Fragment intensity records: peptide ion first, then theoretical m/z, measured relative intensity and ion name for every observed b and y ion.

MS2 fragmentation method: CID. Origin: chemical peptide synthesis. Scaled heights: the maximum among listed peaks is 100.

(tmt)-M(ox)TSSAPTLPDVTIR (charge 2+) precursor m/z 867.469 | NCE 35
377.206 8 b1
389.251 8 y3
488.319 100 y4
565.285 4 b3
652.317 8 b4
700.399 35 y6
723.354 31 b5
813.483 35 y7
820.407 4 b6
921.455 8 b7
1011.583 58 y9
1034.539 19 b8
1082.620 12 y10
1169.652 8 y11
1246.619 35 b10
1256.684 15 y12
1357.732 23 y13
1559.819 4 b13

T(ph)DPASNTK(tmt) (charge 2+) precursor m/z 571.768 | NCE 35
297.048 2 b2
339.703 1 y4++
375.221 2 y5++
376.276 21 y1
423.748 100 y6++
465.138 5 b4
477.323 28 y2
481.261 5 y7++
552.170 12 b5
591.366 15 y3
666.213 4 b6
678.398 11 y4
749.435 10 y5
767.261 4 b7
846.488 3 y6

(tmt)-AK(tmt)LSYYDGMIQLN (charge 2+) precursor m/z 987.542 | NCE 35
487.287 3 y4
592.858 2 b6++
650.371 42 b7++
658.465 5 b2
675.349 1 y6
678.882 10 b8++
744.402 32 b9++
771.549 3 b3
800.944 38 b10++
858.581 4 b4
864.973 100 b11++
921.515 54 b12++
953.440 2 y8
1021.645 3 b5
1184.708 4 b6
1299.735 15 b7
1356.756 1 b8
1487.797 5 b9
1600.881 6 b10